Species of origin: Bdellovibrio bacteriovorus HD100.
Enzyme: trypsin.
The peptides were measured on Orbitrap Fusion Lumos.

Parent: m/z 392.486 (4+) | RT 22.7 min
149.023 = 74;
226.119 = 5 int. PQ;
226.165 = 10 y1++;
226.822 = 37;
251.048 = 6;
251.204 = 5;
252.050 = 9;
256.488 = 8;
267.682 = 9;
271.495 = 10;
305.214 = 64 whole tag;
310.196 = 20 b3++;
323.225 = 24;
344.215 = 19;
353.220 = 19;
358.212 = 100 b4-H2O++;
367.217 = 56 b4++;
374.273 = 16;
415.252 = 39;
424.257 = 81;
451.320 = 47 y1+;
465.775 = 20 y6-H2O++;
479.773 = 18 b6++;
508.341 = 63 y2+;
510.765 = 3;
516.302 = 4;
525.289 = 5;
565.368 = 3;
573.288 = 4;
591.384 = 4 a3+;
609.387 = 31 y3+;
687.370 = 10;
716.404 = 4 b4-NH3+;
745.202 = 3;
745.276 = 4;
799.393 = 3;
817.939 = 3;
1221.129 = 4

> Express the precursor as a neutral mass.
Subtract 1.00728 from the m/z and multiply the result by 4: 1565.915 Da.

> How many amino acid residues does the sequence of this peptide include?
9 residues long.

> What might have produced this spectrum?
#1 [+304.2071]-TGRNPQTGK[+304.2071]	0.99

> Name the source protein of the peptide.
Putative DNA-binding protein HU-beta (Bd3382, Q6MI01), residues 59 to 67.

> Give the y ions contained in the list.
y1, y2 and y3.

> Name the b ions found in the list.
b3, b4 and b6.